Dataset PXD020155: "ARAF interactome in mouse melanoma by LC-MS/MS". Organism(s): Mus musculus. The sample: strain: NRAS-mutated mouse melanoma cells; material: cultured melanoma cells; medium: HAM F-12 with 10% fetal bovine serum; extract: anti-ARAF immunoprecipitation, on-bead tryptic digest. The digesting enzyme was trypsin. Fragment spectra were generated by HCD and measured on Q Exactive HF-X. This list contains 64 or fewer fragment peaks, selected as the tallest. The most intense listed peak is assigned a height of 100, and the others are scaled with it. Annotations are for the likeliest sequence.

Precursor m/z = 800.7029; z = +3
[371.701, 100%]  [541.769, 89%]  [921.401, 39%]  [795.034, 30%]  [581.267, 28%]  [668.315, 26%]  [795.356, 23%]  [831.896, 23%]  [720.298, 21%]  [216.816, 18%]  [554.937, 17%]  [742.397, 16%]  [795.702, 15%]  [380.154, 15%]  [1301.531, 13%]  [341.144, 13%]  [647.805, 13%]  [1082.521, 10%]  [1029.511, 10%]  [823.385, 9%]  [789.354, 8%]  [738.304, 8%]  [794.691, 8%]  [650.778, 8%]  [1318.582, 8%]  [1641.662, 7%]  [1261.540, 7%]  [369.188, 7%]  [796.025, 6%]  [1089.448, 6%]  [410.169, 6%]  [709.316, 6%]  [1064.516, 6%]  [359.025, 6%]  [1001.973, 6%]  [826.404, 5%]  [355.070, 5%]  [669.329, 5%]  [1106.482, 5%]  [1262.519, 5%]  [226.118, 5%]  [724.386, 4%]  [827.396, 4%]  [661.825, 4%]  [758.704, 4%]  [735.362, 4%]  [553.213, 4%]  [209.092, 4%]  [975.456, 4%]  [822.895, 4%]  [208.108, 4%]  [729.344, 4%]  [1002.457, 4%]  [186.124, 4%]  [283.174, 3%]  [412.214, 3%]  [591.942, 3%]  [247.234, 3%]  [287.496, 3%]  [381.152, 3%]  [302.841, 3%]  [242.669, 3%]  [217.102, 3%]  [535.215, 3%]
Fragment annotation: y(7) at 742.397, y(7) 2+ at 371.701, y(11) at 1082.521, y(11) 2+ at 541.769, y(13) 2+ +PD at 647.805, y(16) 2+ +PRD at 831.896, y(20) 2+ at 1001.973, b(2) +QP at 226.118, b(8) at 738.304, b(11) +PRD at 1106.482, b(13) +PD at 1318.582, y(7)-H2O at 724.386, y(11)-H2O at 1064.516, y(16)-H2O 2+ at 822.895, y(16)-NH3 2+ at 823.385, b(2)-H2O at 208.108, b(2)-NH3 at 209.092, b(4)-H2O at 380.154, b(6)-NH3 at 535.215, b(8)-H2O at 720.298, b(11)-NH3 at 1089.448, b(13)-NH3 at 1301.531, b(13)-H2O 2+ at 650.778, b(17)-NH3 at 1641.662, p-H2O 3+ at 794.691, p-NH3 3+ at 795.034, internal DPGA at 341.144, internal DPR at 369.188, internal PRDPD at 581.267
Likeliest peptide: QPGDPGADPRDPDPGADPGDRAAR
Est. probability: 90%
Runners-up: none close
Molecular formula: C97H150N34O38 | Error: +0.8 ppm | Explained intensity: 63% | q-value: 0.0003 | Protein: A-kinase anchoring protein 17A (Akap17a, A0AAA9WW07) | Residues: 502-525 | Protein's organism: Mus musculus | Neutral mass: 2399.087 Da | Order not fixed by the main ion series: Q1-P2, G3-D4, P5-D8, P9-D11, P12-D13, P14-D17, P18-R24